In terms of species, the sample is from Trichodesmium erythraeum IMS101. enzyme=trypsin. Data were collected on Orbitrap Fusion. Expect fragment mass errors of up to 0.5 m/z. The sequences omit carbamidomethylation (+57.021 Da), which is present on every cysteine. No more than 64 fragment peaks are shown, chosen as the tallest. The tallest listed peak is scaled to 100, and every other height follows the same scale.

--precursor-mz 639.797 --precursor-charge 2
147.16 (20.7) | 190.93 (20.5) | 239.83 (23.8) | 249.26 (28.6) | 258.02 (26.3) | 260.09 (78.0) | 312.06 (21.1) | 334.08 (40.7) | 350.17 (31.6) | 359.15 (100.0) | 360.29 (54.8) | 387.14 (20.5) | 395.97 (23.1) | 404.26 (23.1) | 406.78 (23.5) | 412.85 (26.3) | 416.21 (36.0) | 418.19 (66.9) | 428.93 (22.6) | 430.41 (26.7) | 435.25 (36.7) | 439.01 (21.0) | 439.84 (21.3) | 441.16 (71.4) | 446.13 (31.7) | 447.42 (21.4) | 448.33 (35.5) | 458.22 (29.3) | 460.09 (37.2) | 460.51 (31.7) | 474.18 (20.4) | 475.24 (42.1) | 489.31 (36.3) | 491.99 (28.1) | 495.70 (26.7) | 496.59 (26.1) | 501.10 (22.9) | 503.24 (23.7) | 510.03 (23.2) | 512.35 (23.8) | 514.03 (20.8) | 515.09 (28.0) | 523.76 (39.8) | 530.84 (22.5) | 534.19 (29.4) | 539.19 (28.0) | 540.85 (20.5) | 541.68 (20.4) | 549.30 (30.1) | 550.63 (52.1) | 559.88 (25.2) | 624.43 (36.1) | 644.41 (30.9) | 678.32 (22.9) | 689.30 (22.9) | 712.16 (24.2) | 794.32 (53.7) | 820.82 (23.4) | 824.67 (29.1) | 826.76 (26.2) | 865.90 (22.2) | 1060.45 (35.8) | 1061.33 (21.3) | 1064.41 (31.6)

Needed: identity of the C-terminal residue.
It is lysine (K).

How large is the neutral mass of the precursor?
Multiplying (m/z − 1.00728) by 2 gives a neutral mass of 1277.579 Da.

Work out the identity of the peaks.
| m/z | ion |
|---|---|
| 147.16 | y1 |
| 359.15 | y3 |
| 458.22 | y4 |
| 644.41 | y6 |
| 1060.45 | y10 |
| 530.84 | y10²⁺ |
| 334.08 | b3 |
| 534.19 | b5 |
| 387.14 | b4-H2O |
| 1061.33 | y10 isotope |

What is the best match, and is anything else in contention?
FADAETGEVPDK (high)

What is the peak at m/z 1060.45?
The annotation at m/z 1060.45 is y10, which stands for the last 10 residues (DAETGEVPDK), charge 1+.

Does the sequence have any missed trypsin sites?
No site was missed.

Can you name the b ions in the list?
b3 and b5.